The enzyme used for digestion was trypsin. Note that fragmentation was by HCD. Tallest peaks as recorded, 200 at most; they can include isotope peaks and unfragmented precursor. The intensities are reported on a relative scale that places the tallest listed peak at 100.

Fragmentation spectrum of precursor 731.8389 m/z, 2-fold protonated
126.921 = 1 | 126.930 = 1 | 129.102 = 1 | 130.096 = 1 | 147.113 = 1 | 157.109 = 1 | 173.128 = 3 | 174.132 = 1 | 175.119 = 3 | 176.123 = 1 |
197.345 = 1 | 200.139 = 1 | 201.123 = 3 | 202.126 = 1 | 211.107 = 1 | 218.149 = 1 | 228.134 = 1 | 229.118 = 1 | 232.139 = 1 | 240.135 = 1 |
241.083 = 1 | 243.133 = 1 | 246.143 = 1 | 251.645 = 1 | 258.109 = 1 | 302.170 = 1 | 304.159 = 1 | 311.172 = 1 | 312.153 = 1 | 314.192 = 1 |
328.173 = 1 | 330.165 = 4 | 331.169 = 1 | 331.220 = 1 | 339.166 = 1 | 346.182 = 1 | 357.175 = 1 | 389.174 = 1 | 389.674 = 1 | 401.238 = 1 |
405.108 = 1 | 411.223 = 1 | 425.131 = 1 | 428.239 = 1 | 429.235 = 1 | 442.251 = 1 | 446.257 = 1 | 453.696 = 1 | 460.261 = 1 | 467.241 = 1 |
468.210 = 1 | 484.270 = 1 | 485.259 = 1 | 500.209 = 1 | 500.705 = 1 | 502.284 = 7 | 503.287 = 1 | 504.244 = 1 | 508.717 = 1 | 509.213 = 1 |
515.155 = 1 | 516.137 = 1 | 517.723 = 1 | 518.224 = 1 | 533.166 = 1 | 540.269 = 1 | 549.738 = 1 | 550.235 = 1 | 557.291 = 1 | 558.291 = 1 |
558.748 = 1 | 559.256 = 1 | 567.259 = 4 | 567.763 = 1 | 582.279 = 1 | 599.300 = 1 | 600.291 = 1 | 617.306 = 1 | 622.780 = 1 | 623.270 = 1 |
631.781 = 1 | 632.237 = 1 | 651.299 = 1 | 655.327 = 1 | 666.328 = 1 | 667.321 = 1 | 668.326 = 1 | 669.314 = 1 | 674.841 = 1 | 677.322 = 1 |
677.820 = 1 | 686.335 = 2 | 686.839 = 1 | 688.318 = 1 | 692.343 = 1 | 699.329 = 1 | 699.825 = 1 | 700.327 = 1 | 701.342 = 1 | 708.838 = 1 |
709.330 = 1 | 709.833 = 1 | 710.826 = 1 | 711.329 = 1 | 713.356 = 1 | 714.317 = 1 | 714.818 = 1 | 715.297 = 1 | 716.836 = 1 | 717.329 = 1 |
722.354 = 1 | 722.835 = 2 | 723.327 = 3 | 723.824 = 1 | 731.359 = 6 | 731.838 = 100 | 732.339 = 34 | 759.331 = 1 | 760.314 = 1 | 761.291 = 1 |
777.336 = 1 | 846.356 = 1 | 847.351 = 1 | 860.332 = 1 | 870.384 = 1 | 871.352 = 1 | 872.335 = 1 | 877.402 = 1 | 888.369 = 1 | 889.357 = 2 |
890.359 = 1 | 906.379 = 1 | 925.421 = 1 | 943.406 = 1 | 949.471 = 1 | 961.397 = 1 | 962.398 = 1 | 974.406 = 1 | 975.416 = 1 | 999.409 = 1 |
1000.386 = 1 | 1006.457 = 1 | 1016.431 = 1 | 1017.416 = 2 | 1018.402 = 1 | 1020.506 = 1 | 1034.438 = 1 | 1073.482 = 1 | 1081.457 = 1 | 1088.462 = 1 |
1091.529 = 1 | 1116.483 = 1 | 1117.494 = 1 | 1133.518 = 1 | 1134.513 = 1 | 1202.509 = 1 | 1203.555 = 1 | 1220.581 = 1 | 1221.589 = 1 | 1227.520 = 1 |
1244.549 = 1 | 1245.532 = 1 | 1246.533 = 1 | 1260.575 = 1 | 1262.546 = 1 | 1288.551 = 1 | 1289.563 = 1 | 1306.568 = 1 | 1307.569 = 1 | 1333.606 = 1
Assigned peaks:
p^2	731.838
p^2 13C	732.339
y4	502.284
b3	330.165
y9^2	567.259
b2	201.123
a2	173.128
p-NH3^2	723.327
y1	175.119
p-H2O^2	722.835
y8-NH3	1017.416
y7-NH3	889.357
b6	686.335
y6-NH3	760.314
y9-NH3	1116.483
b4	429.235
y6^2	389.174
b8	961.397
y9^2 13C	567.763
y10^2	631.781
y4-NH3	485.259
y10-NH3	1245.532
b11	1288.551
p-NH3^2 13C	723.824
internal QEC[Carbamidomethyl]D	533.166
b5	557.291
y4 13C	503.287
internal EVQ	357.175
b9	1018.402
y8^2	517.723
y6-H2O	759.331
y9-NH3 13C	1117.494
internal VQ	228.134
internal QE	258.109
y5-NH3	600.291
y11^2	688.318
y6	777.336
a4	401.238
y9-NH3^2	558.748
b6-H2O	668.326
b7	846.356
y7-NH3 13C	890.359
y10-NH3^2	623.270
y10-H2O^2	622.780
y7^2	453.696
internal EV-H2O	211.107
b3 13C	331.169
y10-NH3 13C	1246.533
y8-H2O	1016.431
y7-H2O	888.369
y8-NH3^2	509.213
b6-NH3	669.314
internal EVQ-H2O	339.166
internal GNR	328.173
y4-H2O	484.270
y2	331.220
internal EV	229.118
b5-NH3	540.269
y10-H2O	1244.549
internal LE	243.133
y9	1133.518
y8	1034.438
b3-H2O	312.153
y3-NH3	428.239
y7	906.379
b8 13C	962.398
y6^2 13C	389.674
b11 13C	1289.563
y5-H2O	599.300
y10	1262.546
b5 13C	558.291
y1 13C	176.123
y5	617.306
y2-NH3	314.192
y8-H2O^2	508.717
a3	302.170
b4-H2O	411.223
y8^2 13C	518.224
b2 13C	202.126
internal EC[Carbamidomethyl]D	405.108
internal VQ-CO	200.139
y1-H2O	157.109
a2 13C	174.132
Putative peptide: SLEVQEC[Carbamidomethyl]DGNRR
ID confidence: 0.99
Theoretical neutral mass: 1461.6630 Da | Precursor mass error: +0.1 ppm